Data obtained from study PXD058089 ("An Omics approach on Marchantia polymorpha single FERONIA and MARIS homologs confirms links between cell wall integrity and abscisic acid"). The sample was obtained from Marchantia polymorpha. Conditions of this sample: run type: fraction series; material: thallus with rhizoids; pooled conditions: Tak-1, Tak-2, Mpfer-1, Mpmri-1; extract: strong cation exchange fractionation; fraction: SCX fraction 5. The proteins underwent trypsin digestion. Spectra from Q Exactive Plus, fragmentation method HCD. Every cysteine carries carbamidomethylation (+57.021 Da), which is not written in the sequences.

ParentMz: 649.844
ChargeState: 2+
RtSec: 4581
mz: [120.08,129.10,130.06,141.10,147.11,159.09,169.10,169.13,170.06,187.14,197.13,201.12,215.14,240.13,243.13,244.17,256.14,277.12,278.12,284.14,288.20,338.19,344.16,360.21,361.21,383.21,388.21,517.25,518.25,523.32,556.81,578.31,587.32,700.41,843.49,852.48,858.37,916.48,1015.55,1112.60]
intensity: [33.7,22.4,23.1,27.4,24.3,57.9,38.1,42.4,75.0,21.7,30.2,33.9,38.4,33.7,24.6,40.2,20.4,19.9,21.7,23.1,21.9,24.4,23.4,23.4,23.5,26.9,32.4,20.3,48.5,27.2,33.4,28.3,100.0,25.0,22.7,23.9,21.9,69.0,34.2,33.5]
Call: WPVSEIPVM[+15.9949]PK (99%)
Calculated monoisotopic mass: 1297.6740 Da
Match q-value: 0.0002
Neutral mass: 1297.673 Da
Order not shown by the fragments: S4-E5, P7-M9
Matched peaks: 129.10 -> y1-H2O | 147.11 -> y1 | 159.09 -> immonium W | 244.17 -> y2 | 256.14 -> a2 | 284.14 -> b2 | 383.21 -> b3 | 523.32 -> y5-CH4SO | 556.81 -> y10²⁺ | 587.32 -> y5 | 700.41 -> y6 | 852.48 -> y8-CH4SO | 916.48 -> y8 | 1015.55 -> y9 | 1112.60 -> y10